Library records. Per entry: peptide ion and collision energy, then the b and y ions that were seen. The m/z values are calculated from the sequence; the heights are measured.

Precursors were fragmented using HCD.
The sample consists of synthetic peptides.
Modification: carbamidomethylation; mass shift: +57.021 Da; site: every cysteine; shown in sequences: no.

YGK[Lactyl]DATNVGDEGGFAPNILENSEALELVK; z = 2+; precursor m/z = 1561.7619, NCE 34
peak 147.113 12 = y1
peak 246.181 7 = y2
peak 359.265 22 = y3
peak 421.208 47 = b3
peak 488.308 30 = y4
peak 536.235 53 = b4
peak 601.392 24 = y5
peak 607.272 14 = b5
peak 672.429 27 = y6
peak 708.320 17 = b6
peak 801.472 10 = y7
peak 822.363 21 = b7
peak 888.504 28 = y8
peak 921.431 33 = b8
peak 1002.547 46 = y9
peak 1131.589 29 = y10
peak 1244.673 42 = y11
peak 1357.757 9 = y12
peak 1568.853 100 = y14
peak 1639.890 34 = y15
peak 1901.001 11 = y18

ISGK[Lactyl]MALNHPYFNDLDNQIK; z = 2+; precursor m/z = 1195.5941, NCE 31
peak 147.113 14 = y1
peak 201.123 15 = b2
peak 258.145 14 = b3
peak 260.197 23 = y2
peak 388.255 12 = y3
peak 458.261 25 = b4
peak 502.298 70 = y4
peak 589.301 20 = b5
peak 617.325 14 = y5
peak 660.339 42 = b6
peak 730.409 37 = y6
peak 773.380 3 = b13++
peak 773.423 12 = b7
peak 830.893 3 = b14++
peak 845.436 10 = y7
peak 887.466 14 = b8
peak 901.447 4 = y15++
peak 959.479 20 = y8
peak 1024.524 96 = b9
peak 1065.999 2 = b18++
peak 1095.536 24 = y18++
peak 1106.548 11 = y9
peak 1121.577 2 = b10
peak 1122.541 16 = b19++
peak 1139.052 5 = y19++
peak 1269.611 6 = y10
peak 1284.641 6 = b11
peak 1366.664 100 = y11
peak 1431.709 15 = b12
peak 1503.723 17 = y12
peak 1545.752 17 = b13
peak 1617.766 31 = y13
peak 1660.779 20 = b14
peak 1730.850 4 = y14
peak 1773.863 1 = b15
peak 1801.887 5 = y15
peak 1888.890 14 = b16
peak 1932.927 14 = y16

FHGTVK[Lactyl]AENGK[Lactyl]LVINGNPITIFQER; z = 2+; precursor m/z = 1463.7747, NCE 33
peak 175.119 33 = y1
peak 285.135 100 = b2
peak 342.156 32 = b3
peak 443.204 26 = b4
peak 542.272 39 = b5
peak 579.289 60 = y4
peak 742.388 48 = b6
peak 793.420 50 = y6
peak 1003.557 57 = y8
peak 1288.664 64 = y11
peak 1313.648 36 = b11
peak 1401.749 58 = y12
peak 1500.817 34 = y13
peak 1613.901 38 = y14

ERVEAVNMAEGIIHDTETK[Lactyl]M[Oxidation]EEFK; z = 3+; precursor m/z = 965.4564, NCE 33
peak 147.113 76 = y1
peak 286.151 30 = b2
peak 294.181 98 = y2
peak 514.262 41 = b4
peak 552.266 35 = y4
peak 684.367 39 = b6
peak 798.410 74 = b7
peak 883.419 35 = y14++
peak 883.431 35 = b16++
peak 929.451 63 = b8
peak 1000.488 54 = b9
peak 1129.508 46 = y8
peak 1129.531 46 = b10
peak 1186.552 100 = b11
peak 1299.636 78 = b12
peak 1412.720 73 = b13
peak 1595.726 46 = y12

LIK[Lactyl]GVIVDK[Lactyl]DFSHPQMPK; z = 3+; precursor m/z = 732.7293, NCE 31
peak 147.113 21 = y1
peak 227.175 44 = b2
peak 244.166 100 = y2
peak 252.136 1 = y4++
peak 375.206 20 = y3
peak 427.292 34 = b3
peak 484.313 10 = b4
peak 486.242 8 = y8++
peak 503.265 3 = y4
peak 543.755 10 = y9++
peak 583.381 16 = b5
peak 600.317 90 = y5
peak 643.814 5 = y10++
peak 696.465 5 = b6
peak 701.327 22 = y11++
peak 737.376 10 = y6
peak 750.861 25 = y12++
peak 795.534 1 = b7
peak 807.403 42 = y13++
peak 824.408 19 = y7
peak 856.937 14 = y14++
peak 885.448 51 = y15++
peak 971.477 23 = y8
peak 977.011 1 = b16++
peak 985.506 36 = y16++
peak 1025.537 1 = b17++
peak 1042.048 1 = y17++
peak 1086.504 29 = y9
peak 1225.704 1 = b10
peak 1286.620 11 = y10
peak 1401.647 26 = y11
peak 1500.715 21 = y12
peak 1613.799 2 = y13
peak 1712.868 1 = y14

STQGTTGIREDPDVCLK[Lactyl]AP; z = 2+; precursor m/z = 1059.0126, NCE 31
peak 116.071 59 = y1
peak 187.108 100 = y2
peak 189.087 9 = b2
peak 317.146 7 = b3
peak 374.167 20 = b4
peak 387.224 41 = y3
peak 500.308 8 = y4
peak 543.760 8 = y9++
peak 679.813 2 = b13++
peak 686.332 3 = y11++
peak 729.347 24 = b14++
peak 746.368 21 = b8
peak 759.407 7 = y6
peak 821.909 1 = y14++
peak 900.943 16 = y16++
peak 902.469 15 = b9
peak 965.962 3 = b17++
peak 971.487 1 = y8
peak 1146.539 76 = b11
peak 1243.591 2 = b12
peak 1358.618 14 = b13
peak 1371.657 1 = y11
peak 1457.687 41 = b14
peak 1642.811 2 = y14
peak 1743.858 4 = y15
peak 2029.986 2 = y18

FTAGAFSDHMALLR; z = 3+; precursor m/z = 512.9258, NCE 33
peak 175.119 56 = y1
peak 249.123 37 = b2
peak 288.203 19 = y2
peak 370.715 30 = y6++
peak 401.287 16 = y3
peak 428.229 7 = y7++
peak 471.745 42 = y8++
peak 472.324 53 = y4
peak 545.279 53 = y9++
peak 580.798 33 = y10++
peak 603.365 64 = y5
peak 609.308 74 = y11++
peak 644.827 80 = y12++
peak 695.351 15 = y13++
peak 740.424 68 = y6
peak 855.451 38 = y7
peak 942.483 100 = y8
peak 1089.551 41 = y9
peak 1160.588 6 = y10
peak 1217.609 12 = y11

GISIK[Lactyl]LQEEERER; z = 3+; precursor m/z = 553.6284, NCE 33
peak 171.113 10 = b2
peak 175.119 7 = y1
peak 230.635 1 = y3++
peak 258.145 5 = b3
peak 295.156 1 = y4++
peak 304.162 1 = y2
peak 359.678 1 = y5++
peak 371.229 1 = b4
peak 424.199 1 = y6++
peak 460.263 2 = y3
peak 488.228 6 = y7++
peak 544.770 27 = y8++
peak 589.305 2 = y4
peak 644.828 58 = y9++
peak 701.370 17 = y10++
peak 718.348 1 = y5
peak 744.886 100 = y11++
peak 847.390 1 = y6
peak 975.449 1 = y7
peak 1088.533 1 = y8
peak 1199.615 1 = b10
peak 1288.649 1 = y9

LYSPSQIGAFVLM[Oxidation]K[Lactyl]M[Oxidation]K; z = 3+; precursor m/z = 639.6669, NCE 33
peak 147.113 47 = y1
peak 277.155 53 = b2
peak 294.148 23 = y2
peak 364.187 20 = b3
peak 377.696 21 = y5++
peak 461.239 14 = b4
peak 494.264 39 = y3
peak 500.764 14 = y7++
peak 641.300 53 = y4
peak 676.330 38 = b6
peak 754.384 100 = y5
peak 777.407 16 = y13++
peak 853.452 52 = y6
peak 1000.521 25 = y7
peak 1128.579 31 = y9
peak 1456.754 15 = y12

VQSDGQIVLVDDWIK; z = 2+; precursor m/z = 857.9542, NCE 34
peak 147.113 23 = y1
peak 228.134 94 = b2
peak 260.197 22 = y2
peak 315.166 16 = b3
peak 430.193 8 = b4
peak 446.276 37 = y3
peak 487.215 13 = b5
peak 561.303 36 = y4
peak 615.273 12 = b6
peak 676.330 64 = y5
peak 728.357 25 = b7
peak 775.398 50 = y6
peak 808.420 4 = y14++
peak 827.426 5 = b8
peak 888.483 86 = y7
peak 987.551 100 = y8
peak 1100.635 50 = y9
peak 1228.694 7 = y10
peak 1285.715 29 = y11
peak 1400.742 18 = y12
peak 1487.774 70 = y13